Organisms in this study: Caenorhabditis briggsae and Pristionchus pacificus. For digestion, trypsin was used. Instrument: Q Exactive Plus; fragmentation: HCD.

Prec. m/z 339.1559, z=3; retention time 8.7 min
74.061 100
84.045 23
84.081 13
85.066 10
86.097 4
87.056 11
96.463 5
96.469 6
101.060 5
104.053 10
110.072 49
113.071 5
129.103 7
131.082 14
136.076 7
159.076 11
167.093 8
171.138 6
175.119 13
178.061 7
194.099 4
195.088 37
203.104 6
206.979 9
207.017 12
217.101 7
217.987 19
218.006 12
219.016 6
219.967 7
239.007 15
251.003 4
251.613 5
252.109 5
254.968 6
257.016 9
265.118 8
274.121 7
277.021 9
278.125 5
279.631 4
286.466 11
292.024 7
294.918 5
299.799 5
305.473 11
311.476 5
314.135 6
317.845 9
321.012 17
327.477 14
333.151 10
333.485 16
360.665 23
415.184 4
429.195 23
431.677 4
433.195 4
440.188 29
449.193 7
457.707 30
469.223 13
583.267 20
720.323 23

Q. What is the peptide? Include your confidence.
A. TGHHNMYR (99%)

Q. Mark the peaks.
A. [(74.06, "a1"), (110.07, "immonium H"), (195.09, "internal-GH"), (457.71, "y7++"), (360.67, "y5++"), (720.32, "y5"), (429.20, "y6++"), (583.27, "y4"), (131.08, "a2"), (469.22, "y3"), (175.12, "y1"), (87.06, "immonium N"), (286.47, "y6+++"), (305.47, "y7+++"), (159.08, "b2"), (104.05, "immonium M"), (333.15, "precursor-H2O+++"), (167.09, "internal-GH-CO"), (265.12, "b5-H2O++"), (274.12, "b5++"), (136.08, "immonium Y"), (217.10, "b4++"), (449.19, "y7-NH3++"), (252.11, "internal-HN"), (278.13, "b3-H2O"), (433.20, "b4"), (415.18, "b4-H2O")]